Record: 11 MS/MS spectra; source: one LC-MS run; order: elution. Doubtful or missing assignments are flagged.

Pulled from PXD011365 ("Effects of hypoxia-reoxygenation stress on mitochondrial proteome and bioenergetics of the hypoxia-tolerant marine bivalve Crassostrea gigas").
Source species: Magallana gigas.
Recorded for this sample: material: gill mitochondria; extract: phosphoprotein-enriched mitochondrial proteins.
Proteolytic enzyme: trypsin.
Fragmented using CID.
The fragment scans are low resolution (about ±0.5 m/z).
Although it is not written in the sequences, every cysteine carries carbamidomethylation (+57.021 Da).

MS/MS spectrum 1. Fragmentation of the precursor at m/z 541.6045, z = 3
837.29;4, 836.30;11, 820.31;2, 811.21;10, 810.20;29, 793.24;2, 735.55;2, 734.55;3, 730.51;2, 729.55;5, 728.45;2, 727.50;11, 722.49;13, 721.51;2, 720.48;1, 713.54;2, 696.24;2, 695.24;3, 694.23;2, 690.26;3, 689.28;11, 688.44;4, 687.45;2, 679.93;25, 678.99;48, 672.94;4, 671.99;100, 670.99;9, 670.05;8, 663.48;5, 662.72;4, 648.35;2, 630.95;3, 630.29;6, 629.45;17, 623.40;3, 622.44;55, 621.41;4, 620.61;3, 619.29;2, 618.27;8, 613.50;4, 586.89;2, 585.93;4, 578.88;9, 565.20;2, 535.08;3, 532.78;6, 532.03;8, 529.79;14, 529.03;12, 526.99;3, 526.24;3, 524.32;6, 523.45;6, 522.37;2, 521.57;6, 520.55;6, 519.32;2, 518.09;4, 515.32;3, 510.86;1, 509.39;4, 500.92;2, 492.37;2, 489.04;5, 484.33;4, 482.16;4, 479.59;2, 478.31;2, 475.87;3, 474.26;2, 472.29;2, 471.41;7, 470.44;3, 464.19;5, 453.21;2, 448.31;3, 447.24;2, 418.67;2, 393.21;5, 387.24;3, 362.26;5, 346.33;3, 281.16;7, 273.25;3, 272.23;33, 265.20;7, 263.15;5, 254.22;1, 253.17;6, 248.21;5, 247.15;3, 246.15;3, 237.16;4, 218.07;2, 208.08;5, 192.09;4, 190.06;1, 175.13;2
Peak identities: no assignments
Leading candidate: unknown
Observed mass: 1621.792 Da

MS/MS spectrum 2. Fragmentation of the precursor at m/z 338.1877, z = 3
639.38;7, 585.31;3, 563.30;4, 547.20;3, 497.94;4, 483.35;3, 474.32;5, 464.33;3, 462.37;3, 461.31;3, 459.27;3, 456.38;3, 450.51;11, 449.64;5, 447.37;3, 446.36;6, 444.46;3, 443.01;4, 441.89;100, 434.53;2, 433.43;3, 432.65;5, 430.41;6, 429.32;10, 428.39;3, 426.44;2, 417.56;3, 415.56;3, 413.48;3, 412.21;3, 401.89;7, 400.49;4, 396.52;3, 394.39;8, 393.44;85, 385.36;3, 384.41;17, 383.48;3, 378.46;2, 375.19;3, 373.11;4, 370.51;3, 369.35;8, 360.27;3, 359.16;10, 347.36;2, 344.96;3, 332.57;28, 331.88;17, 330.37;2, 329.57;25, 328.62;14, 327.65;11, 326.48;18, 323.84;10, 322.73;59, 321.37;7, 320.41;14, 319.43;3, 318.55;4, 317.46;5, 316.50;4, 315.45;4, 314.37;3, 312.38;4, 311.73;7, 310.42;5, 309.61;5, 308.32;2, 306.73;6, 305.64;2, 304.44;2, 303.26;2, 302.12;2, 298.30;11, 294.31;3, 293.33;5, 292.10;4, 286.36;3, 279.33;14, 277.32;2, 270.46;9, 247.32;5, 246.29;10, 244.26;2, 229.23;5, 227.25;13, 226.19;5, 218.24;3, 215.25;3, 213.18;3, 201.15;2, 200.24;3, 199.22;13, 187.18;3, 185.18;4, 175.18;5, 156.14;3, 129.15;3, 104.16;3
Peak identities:
ion	m/z
y1 +R	175.18
y2 +A	246.29
y3 +L	359.16
y4 +D	474.32
y8^2+	450.51
b7^2+	384.41
b5^2+ or b2	270.46
parent-18^3+	332.57
y3 13C	360.27
Leading candidate: LRDGPDLAR
Estimated confidence: 0.65
Observed mass: 1011.541 Da

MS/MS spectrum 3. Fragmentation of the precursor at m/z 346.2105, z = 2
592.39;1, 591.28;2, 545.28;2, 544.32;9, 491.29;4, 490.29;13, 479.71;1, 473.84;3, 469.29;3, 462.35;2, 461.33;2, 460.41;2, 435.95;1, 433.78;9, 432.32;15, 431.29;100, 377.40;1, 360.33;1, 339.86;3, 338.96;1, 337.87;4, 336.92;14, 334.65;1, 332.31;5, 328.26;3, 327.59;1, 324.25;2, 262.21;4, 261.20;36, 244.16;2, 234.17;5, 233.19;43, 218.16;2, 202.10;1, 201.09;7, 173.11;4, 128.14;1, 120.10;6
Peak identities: no assignments
Leading candidate: unknown
Observed mass: 690.406 Da

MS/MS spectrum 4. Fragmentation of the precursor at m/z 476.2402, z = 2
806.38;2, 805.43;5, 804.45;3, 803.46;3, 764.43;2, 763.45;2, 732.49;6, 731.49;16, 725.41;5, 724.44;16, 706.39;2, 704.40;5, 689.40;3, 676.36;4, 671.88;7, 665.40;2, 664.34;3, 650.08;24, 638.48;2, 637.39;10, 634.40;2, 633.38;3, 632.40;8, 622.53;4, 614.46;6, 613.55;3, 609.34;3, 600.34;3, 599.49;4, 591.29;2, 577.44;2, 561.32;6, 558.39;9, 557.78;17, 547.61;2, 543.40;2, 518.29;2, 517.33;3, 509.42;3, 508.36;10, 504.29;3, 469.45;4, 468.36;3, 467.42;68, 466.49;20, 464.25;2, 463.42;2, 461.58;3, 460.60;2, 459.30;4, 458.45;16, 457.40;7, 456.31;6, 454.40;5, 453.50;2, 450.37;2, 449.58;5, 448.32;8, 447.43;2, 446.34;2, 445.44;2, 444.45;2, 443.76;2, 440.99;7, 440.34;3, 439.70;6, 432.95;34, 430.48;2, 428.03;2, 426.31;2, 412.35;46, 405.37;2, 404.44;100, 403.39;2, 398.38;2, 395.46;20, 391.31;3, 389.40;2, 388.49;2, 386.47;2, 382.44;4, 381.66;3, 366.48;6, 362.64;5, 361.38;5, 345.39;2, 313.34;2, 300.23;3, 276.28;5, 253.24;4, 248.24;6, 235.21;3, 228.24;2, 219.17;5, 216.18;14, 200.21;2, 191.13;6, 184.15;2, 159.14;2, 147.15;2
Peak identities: no assignments
Leading candidate: none found
Observed mass: 950.466 Da

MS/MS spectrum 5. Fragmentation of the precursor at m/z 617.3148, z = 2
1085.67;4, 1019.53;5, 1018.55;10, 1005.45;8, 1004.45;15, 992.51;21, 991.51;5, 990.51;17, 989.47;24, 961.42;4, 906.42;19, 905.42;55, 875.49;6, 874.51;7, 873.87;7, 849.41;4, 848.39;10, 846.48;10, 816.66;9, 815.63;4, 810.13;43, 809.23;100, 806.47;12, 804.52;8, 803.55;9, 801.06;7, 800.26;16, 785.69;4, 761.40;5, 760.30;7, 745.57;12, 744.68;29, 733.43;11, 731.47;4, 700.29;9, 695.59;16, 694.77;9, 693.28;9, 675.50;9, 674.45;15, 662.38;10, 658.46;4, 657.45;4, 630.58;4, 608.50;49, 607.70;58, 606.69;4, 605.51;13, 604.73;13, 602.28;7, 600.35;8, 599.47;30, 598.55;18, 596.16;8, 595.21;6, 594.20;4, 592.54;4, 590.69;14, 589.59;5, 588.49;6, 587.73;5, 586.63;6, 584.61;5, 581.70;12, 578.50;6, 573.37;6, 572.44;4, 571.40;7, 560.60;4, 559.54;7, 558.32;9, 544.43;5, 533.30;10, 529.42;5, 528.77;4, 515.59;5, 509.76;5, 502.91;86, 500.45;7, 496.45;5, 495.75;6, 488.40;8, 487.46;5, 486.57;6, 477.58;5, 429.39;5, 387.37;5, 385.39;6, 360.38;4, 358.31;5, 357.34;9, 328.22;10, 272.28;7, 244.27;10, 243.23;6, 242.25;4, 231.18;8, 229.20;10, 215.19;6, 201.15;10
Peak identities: no assignments
Leading candidate: not identified
Observed mass: 1232.615 Da

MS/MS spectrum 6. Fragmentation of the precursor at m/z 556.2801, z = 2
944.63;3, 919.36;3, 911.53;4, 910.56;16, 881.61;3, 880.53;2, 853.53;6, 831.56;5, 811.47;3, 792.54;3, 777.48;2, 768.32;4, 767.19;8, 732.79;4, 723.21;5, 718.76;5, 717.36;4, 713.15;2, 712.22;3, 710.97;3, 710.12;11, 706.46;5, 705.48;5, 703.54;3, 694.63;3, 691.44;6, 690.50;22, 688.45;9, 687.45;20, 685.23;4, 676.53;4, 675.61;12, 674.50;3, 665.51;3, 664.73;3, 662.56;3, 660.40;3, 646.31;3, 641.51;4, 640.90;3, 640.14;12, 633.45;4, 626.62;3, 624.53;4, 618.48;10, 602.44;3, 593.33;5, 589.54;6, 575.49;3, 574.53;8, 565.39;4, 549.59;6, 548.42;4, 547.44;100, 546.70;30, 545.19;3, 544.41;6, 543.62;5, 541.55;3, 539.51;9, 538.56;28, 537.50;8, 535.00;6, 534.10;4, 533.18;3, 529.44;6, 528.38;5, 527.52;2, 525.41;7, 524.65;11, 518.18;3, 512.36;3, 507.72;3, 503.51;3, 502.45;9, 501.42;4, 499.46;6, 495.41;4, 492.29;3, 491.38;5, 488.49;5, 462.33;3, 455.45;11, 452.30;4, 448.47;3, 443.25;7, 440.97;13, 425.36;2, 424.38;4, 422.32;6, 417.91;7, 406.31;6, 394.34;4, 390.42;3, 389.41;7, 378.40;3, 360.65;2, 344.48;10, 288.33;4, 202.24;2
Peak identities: no assignments
Leading candidate: no reliable match
Observed mass: 1110.546 Da

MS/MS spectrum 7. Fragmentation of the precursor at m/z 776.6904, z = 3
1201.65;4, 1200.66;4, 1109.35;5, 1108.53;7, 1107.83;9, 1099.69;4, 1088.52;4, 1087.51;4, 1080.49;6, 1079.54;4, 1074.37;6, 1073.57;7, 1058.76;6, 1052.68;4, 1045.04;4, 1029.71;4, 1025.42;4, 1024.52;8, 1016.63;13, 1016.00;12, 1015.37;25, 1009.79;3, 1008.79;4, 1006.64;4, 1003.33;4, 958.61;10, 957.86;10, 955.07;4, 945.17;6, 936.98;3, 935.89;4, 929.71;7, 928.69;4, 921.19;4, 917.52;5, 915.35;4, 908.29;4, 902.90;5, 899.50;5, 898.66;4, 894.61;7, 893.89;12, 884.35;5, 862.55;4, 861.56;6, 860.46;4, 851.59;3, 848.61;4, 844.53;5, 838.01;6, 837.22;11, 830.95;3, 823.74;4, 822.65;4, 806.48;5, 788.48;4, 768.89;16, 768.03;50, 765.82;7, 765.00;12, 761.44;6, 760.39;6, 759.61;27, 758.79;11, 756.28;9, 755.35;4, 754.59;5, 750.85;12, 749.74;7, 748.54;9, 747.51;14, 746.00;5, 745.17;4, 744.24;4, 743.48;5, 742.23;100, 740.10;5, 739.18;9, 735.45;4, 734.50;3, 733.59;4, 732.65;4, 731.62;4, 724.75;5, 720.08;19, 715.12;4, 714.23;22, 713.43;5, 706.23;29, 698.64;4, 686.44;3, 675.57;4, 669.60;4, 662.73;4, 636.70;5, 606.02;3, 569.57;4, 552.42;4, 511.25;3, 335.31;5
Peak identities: no assignments
Leading candidate: none found
Observed mass: 2327.049 Da

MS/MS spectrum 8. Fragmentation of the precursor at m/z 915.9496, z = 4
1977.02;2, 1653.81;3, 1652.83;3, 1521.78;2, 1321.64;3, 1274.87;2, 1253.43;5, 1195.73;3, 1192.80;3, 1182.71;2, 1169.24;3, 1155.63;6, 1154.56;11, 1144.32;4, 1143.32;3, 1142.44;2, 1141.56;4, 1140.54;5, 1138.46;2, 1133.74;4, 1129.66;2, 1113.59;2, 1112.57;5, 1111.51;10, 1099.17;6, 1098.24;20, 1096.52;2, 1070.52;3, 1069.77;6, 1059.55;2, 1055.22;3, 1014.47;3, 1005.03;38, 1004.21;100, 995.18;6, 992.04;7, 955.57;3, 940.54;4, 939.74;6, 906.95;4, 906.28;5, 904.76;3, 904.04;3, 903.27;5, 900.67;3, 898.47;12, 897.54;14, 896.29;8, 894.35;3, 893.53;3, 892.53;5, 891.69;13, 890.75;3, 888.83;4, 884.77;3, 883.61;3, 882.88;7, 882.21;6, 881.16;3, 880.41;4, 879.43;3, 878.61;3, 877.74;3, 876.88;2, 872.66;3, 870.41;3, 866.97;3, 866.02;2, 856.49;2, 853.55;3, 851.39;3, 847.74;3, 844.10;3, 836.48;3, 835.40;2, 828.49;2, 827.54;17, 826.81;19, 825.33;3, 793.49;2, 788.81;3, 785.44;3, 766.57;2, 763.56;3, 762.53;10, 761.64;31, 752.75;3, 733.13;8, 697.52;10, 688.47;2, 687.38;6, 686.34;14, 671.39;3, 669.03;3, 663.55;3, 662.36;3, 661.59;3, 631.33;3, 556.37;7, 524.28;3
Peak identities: no assignments
Leading candidate: not identified
Observed mass: 3659.769 Da

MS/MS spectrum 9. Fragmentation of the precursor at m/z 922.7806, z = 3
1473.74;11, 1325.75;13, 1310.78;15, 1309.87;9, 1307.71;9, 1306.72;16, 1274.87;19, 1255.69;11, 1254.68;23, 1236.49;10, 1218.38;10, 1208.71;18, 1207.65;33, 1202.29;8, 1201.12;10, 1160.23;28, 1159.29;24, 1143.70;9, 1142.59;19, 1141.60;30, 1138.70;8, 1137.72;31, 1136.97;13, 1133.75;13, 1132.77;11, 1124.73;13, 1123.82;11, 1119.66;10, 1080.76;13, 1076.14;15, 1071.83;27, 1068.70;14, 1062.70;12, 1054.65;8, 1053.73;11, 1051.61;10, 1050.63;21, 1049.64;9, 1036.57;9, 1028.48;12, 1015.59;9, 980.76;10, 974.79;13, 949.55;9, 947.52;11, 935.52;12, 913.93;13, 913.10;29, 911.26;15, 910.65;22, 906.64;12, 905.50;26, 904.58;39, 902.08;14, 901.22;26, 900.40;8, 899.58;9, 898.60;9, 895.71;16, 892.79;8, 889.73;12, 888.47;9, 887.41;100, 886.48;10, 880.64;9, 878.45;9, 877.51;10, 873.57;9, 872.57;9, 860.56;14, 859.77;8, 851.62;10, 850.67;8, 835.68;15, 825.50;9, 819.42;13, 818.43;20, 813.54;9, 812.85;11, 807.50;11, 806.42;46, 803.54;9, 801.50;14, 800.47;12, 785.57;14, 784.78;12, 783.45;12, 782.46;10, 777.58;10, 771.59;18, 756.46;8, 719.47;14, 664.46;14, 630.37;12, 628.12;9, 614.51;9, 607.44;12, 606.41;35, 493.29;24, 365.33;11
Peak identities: no assignments
Leading candidate: unidentified
Observed mass: 2765.320 Da

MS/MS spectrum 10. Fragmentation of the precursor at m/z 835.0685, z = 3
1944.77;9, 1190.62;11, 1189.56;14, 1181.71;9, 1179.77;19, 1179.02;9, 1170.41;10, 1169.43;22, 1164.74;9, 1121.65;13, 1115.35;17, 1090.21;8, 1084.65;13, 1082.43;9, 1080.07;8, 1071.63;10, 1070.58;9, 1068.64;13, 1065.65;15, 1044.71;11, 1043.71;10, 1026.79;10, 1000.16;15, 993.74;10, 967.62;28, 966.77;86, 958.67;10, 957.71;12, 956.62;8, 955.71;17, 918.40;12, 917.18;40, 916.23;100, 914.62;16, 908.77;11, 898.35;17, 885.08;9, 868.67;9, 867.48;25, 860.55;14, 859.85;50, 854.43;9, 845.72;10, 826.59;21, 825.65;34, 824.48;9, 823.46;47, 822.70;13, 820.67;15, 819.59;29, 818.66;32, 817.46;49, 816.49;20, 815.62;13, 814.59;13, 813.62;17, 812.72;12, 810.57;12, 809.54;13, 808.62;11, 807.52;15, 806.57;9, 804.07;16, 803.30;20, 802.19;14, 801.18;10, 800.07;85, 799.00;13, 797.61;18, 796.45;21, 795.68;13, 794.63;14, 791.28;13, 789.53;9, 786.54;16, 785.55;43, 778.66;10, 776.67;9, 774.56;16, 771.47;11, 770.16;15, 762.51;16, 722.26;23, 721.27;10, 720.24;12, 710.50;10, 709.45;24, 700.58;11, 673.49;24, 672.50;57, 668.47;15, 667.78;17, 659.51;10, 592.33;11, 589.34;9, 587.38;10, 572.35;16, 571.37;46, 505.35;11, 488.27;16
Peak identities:
ion	m/z
y4	505.35
y6 +GF	709.45
y7 +S	796.45
y8 +A	867.48
y12^2+	667.78
y14^2+ +YT	800.07
b5	589.34
b9	1068.64
b10 +T	1169.43
b15^2+	854.43
b18^2+ +SGF	1000.16
y4-17	488.27
b5-18	571.37
b13^2+ or a7	762.51
b21^2+ or y21^2+	1179.02
b5-18 13C	572.35
y6 13C	710.50
y8 13C	868.67
b10 13C	1170.41
Leading candidate: FQVDVNSDYTPEQLASGFMVQK
Estimated confidence: 0.90
Protein: Failed axon connections-like protein (CGI_10013242, K1PUB7); Position in protein: 44-65; Observed mass: 2502.184 Da

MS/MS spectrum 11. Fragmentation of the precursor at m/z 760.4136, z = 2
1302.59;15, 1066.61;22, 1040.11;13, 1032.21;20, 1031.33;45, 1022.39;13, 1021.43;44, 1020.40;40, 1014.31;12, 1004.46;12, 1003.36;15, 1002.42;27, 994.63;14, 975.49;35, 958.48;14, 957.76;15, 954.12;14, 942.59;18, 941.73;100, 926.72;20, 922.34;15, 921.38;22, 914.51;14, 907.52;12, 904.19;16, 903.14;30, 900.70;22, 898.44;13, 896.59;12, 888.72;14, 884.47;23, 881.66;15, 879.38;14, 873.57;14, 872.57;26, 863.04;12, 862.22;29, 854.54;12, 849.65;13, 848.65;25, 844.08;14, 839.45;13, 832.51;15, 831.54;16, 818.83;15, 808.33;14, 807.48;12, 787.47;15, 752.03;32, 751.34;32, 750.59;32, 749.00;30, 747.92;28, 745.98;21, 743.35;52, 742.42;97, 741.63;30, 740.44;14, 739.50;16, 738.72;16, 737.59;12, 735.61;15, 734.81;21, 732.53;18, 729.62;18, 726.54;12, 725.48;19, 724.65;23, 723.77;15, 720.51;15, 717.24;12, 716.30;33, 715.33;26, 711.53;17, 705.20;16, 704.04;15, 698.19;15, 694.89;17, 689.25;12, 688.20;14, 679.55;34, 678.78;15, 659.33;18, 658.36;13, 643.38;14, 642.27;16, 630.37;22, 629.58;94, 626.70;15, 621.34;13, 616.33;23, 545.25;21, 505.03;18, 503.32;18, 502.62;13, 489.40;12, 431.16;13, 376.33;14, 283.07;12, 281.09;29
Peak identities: no assignments
Leading candidate: no confident match
Observed mass: 1518.813 Da